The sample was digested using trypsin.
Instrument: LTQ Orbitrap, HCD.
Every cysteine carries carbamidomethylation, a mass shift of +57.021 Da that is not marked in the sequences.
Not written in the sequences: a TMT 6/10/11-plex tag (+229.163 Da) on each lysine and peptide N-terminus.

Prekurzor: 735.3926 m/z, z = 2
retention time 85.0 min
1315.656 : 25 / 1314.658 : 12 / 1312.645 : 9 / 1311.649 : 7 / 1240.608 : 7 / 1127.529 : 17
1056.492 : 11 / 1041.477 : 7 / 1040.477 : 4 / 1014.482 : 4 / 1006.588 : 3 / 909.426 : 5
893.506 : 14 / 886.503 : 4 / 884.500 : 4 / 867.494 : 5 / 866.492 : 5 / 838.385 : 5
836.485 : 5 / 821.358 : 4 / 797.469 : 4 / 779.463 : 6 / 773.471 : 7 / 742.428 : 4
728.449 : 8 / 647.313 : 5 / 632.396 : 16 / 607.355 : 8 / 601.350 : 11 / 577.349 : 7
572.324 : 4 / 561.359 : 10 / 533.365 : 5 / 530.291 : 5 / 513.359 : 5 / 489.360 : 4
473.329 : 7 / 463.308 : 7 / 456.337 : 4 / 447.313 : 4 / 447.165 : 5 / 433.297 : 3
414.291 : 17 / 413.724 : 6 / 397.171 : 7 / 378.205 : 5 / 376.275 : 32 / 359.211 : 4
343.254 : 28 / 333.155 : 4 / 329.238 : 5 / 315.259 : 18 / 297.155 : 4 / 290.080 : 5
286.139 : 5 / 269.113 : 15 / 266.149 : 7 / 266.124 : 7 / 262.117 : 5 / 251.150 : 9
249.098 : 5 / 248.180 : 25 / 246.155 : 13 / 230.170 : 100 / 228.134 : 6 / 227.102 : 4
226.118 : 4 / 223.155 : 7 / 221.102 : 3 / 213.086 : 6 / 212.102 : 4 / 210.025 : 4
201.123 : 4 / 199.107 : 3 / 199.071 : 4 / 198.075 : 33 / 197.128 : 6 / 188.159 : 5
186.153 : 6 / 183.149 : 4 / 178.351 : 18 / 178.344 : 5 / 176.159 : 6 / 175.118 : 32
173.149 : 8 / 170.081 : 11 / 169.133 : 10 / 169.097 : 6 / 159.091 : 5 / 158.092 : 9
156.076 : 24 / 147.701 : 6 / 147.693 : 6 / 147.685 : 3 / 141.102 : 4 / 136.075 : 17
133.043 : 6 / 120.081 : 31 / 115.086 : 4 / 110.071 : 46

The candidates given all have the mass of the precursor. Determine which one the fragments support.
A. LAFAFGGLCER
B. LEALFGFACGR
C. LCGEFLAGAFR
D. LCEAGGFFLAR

It's A: LAFAFGGLCER.

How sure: high
Identified fragments: 120.081 is imm(F); 133.043 is imm(C(cam)); 158.092 is y1-NH3; 175.118 is y1; 228.134 is GGL internal; 230.170 is intact tag; 262.117 is FGG internal; 315.259 is a1; 333.155 is AFGG internal; 343.254 is b1; 414.291 is b2; 447.165 is y3-NH3; 533.365 is a3; 561.359 is b3; 632.396 is b4; 779.463 is b5; 821.358 is y7-NH3; 836.485 is b6; 838.385 is y7; 893.506 is b7; 909.426 is y8; 1006.588 is b8; 1056.492 is y9; 1127.529 is y10